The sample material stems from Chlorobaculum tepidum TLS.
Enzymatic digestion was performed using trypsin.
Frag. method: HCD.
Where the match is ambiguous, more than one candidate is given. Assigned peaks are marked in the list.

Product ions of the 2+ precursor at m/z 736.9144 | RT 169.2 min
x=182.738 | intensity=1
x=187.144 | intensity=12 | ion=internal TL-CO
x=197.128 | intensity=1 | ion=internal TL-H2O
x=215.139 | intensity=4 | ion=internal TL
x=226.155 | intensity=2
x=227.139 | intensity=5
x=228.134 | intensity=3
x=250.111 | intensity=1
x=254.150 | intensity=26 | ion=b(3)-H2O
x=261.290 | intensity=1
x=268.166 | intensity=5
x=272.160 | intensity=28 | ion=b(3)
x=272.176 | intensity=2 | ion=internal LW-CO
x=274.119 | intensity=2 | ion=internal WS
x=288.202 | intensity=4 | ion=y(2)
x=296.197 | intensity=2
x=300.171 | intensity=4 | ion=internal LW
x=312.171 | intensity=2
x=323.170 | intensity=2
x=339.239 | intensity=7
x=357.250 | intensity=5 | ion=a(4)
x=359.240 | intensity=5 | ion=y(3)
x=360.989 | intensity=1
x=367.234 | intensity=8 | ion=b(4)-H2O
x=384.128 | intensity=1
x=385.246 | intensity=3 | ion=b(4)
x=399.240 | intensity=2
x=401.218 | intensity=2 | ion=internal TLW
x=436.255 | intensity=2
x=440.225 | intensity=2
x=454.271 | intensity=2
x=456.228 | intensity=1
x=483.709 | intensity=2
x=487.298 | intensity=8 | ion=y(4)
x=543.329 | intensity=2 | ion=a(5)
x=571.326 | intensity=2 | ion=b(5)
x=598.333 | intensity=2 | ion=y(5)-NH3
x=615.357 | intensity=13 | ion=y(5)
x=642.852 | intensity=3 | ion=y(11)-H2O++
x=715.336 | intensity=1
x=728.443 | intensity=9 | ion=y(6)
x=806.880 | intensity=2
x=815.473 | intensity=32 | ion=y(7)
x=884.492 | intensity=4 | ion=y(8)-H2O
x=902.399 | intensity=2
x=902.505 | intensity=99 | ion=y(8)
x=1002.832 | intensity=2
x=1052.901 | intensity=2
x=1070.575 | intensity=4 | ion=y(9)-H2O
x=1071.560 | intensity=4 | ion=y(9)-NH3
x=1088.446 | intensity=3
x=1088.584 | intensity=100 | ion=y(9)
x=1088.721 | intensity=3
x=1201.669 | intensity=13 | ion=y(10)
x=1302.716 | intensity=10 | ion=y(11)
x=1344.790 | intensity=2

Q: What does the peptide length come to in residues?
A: Residues: 13.

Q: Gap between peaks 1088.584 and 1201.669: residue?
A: Gap 113.085: leucine or isoleucine (L/I), residue mass 113.084.

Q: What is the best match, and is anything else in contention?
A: VATLWSSLQQALR - 0.99